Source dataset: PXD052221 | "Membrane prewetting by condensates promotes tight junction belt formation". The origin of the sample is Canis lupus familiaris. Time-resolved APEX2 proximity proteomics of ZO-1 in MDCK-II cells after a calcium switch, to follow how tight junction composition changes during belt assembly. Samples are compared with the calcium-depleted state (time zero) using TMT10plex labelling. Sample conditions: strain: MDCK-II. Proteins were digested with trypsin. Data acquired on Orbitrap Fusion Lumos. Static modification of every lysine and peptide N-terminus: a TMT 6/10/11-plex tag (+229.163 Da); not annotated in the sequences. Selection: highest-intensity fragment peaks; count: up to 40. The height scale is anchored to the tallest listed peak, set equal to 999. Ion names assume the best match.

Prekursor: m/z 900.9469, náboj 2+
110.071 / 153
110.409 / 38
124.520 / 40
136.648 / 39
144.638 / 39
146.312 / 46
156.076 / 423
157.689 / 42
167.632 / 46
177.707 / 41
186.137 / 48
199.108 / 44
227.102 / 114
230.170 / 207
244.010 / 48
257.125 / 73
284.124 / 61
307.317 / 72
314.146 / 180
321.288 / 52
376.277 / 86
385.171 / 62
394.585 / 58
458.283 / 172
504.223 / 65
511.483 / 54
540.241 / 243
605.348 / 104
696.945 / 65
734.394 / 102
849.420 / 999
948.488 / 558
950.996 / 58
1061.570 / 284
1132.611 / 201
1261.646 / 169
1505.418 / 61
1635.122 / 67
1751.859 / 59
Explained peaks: 156.076 y1 +H; 257.125 y2 +T; 314.146 y3 +G; 540.241 y5 +PE; 458.283 b2 +ID; 605.348 b3 +F; 734.394 b4 +E; 849.420 b5 +D; 948.488 b6 +V; 1061.570 b7 +I; 1132.611 b8 +A; 1261.646 b9 +E; 199.108 internal EP-CO; 227.102 internal EP; 284.124 internal PEG; 385.171 internal PEGT; 110.071 imm H; 230.170 whole tag
Proposed peptide: IDFEDVIAEPEGTH - 99%
Modified residues: only the fixed ones
Formula: C77[13C]4H122N17[15N]O28
Monoisotopic mass: 1799.8780 Da
Precursor error: +0.7 ppm
Bond coverage: 11 of 13
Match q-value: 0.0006
Protein: Caveolin-1 (CAV1, P33724)
Position in protein: 66-79
Species: Canis lupus
Termini: one end was not made by the enzyme
Order not shown by the fragments: I1-D2, P10-E11